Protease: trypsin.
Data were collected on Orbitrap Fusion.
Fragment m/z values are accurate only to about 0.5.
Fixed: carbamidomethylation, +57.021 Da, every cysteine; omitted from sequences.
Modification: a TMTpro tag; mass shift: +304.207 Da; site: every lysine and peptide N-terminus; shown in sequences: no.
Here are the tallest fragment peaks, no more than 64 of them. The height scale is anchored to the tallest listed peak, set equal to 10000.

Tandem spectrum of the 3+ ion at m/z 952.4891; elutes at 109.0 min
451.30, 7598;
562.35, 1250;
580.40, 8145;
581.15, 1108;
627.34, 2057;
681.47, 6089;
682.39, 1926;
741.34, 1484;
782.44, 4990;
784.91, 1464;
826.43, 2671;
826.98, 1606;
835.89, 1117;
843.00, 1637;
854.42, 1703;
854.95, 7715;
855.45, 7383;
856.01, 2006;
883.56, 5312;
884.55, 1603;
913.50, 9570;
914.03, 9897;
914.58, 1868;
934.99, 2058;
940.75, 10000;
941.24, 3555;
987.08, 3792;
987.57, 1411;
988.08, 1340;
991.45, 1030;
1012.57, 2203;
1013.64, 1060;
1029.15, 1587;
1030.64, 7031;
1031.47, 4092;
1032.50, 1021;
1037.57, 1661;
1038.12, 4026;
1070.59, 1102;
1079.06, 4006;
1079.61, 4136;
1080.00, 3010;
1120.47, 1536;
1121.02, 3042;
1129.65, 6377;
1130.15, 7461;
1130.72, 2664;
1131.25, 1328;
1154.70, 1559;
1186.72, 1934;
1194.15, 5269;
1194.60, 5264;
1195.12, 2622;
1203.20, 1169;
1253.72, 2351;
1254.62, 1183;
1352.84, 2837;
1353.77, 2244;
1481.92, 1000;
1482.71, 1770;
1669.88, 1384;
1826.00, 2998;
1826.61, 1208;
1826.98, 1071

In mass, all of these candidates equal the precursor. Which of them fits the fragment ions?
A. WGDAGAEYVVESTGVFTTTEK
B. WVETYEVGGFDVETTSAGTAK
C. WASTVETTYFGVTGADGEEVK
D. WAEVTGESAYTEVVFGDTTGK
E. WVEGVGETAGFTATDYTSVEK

The answer is A.

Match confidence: 0.99
Peak annotations:
- y1 +K, 451.30
- y2 +E, 580.40
- y3 +T, 681.47
- y4 +T, 782.44
- y5 +T, 883.56
- y6 +F, 1030.64
- y7 +V, 1129.65
- y8 +G, 1186.72
- b7, 991.45
- b9 +YV, 1253.72
- b9++, 627.34
- b10 +V, 1352.84
- b11 +E, 1481.92
- b11++, 741.34
- b12++ +S, 784.91
- b13 +T, 1669.88
- b13++, 835.89
- b15 +GV, 1826.00
- b15++, 913.50
- b16++ +F, 987.08
- b17++ +T, 1037.57
- b20++ +TTE, 1203.20
- y2-H2O, 562.35
- y6-H2O, 1012.57
- b13-H2O++, 826.43
- b14-H2O++, 854.95
- b18-H2O++, 1079.06
- b20-H2O++, 1194.15
- y19++ or b8, 1154.70
- y3 isotope, 682.39
- y5 isotope, 884.55
- y6 isotope, 1031.47
- b9 isotope, 1254.62
- b10 isotope, 1353.77